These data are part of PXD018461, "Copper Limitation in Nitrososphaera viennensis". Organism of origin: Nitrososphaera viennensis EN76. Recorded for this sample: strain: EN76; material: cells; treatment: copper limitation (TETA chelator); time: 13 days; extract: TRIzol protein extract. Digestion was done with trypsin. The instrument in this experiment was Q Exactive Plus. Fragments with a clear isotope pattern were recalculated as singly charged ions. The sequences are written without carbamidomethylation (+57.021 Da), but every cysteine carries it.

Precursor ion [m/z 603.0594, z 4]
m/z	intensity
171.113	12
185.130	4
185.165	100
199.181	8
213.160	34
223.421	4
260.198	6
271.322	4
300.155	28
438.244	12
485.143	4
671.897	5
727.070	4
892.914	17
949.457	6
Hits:
  VILGEIEDEEKGHKQAEDELK, tentative
Peaks accounted for: {"185.165": "a_2+", "213.160": "b_2+", "300.155": "int. LGE", "892.914": "y_15++", "171.113": "int. LG", "260.198": "y_2+", "949.457": "y_16++"}